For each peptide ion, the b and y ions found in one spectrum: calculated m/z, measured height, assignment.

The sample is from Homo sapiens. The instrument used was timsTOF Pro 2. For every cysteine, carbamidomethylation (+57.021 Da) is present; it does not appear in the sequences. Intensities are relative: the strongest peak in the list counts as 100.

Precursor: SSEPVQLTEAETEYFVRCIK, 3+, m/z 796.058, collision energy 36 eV
[304.114:59] = b3;
[401.167:24] = b4;
[420.228:28] = y3;
[500.235:13] = b5;
[608.313:31] = y9++;
[628.294:28] = b6;
[672.834:30] = y10++;
[708.353:25] = y11++;
[741.378:24] = b7;
[772.874:35] = y12++;
[823.398:42] = y13++;
[842.425:7] = b8;
[879.940:36] = y14++;
[943.969:50] = y15++;
[985.529:16] = y7;
[993.504:32] = y16++;
[1042.030:100] = y17++;
[1042.505:19] = b10;
[1106.551:23] = y18++;
[1215.619:15] = y9

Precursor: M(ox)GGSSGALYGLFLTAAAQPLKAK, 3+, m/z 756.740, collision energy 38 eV
[205.064:49] = b2;
[346.245:32] = y3;
[436.150:38] = b5;
[499.803:100] = y10++;
[556.382:42] = y5;
[564.208:13] = b7;
[677.292:42] = b8;
[684.440:40] = y6;
[686.422:29] = y13++;
[755.477:50] = y7;
[796.464:42] = y15++;
[826.515:42] = y8;
[840.356:35] = b9;
[853.006:53] = y16++;
[897.377:51] = b10;
[897.552:73] = y9;
[917.035:24] = y18++;
[960.551:35] = y19++;
[998.599:40] = y10;
[1004.067:48] = y20++;
[1010.461:32] = b11;
[1032.578:57] = y21++;
[1111.683:22] = y11;
[1157.530:14] = b12;
[1258.752:11] = y12;
[1428.857:15] = y14

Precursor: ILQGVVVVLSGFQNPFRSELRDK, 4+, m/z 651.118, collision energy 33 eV
[412.255:39] = b4;
[452.254:40] = y7++;
[511.324:35] = b5;
[531.325:31] = y4;
[610.392:45] = b6;
[709.461:56] = b7;
[768.900:33] = y12++;
[797.410:88] = y13++;
[808.529:53] = b8;
[840.926:100] = y14++;
[897.468:86] = y15++;
[921.613:31] = b9;
[947.003:75] = y16++;
[996.537:41] = y17++;
[1046.071:40] = y18++;
[1095.605:35] = y19++;
[1124.116:60] = y20++;
[1188.145:4] = y21++

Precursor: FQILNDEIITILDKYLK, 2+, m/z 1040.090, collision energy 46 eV
[260.197:93] = y2;
[276.134:82] = b2;
[389.218:67] = b3;
[423.260:42] = y3;
[502.302:40] = b4;
[551.355:59] = y4;
[616.345:84] = b5;
[666.382:33] = y5;
[731.372:43] = b6;
[779.466:43] = y6;
[860.415:67] = b7;
[892.550:54] = y7;
[973.499:44] = b8;
[993.598:42] = y8;
[1086.583:58] = b9;
[1106.682:76] = y9;
[1187.631:52] = b10;
[1219.766:100] = y10;
[1300.715:38] = b11;
[1348.809:54] = y11;
[1463.836:37] = y12;
[1577.879:71] = y13

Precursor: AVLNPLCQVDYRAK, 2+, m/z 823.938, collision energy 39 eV
[284.197:100] = b3;
[374.251:89] = y3;
[398.240:43] = b4;
[495.293:27] = b5;
[537.314:57] = y4;
[608.377:74] = b6;
[652.341:99] = y5;
[751.410:95] = y6;
[768.407:63] = b7;
[879.468:28] = y7;
[896.466:40] = b8;
[1039.499:53] = y8;
[1110.561:39] = b10;
[1249.636:66] = y10;
[1363.679:42] = y11;
[1476.763:53] = y12